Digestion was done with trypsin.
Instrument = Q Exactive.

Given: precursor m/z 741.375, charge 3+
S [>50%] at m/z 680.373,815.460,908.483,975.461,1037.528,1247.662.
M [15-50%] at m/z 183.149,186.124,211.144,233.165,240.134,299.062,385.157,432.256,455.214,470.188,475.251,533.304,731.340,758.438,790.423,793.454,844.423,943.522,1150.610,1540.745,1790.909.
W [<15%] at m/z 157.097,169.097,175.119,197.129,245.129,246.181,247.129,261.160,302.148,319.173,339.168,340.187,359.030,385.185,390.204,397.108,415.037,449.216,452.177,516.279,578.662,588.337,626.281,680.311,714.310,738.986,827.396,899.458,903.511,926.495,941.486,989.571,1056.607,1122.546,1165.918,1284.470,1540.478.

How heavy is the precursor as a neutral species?
2221.103 Da [(m/z − 1.00728) × 3].

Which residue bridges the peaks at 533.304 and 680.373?
gap=147.069; residue=phenylalanine (F); residue mass=147.068

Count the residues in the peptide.
A total of 19 residues.

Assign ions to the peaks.
175.119  y1 +R
319.173  y3 +SG
432.256  y4 +I
533.304  y5 +T
680.373  y6 +F
793.454  y7 +I
908.483  y8 +D
1037.528  y9 +E
1150.610  y10 +I
1247.662  y11 +P
731.340  b6
844.423  b7 +L
975.461  b8 +M
302.148  y3-NH3
516.279  y5-NH3
470.188  b4-NH3
714.310  b6-NH3
827.396  b7-NH3
183.149  int(PI-CO)
211.144  int(PI)
233.165  int(FL-CO)
245.129  int(PF)
261.160  int(FL)
340.187  int(PIE)
455.214  int(PIED)

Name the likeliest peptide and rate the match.
DDQKPFLMPIEDIFTISGR
Posterior probability: 99%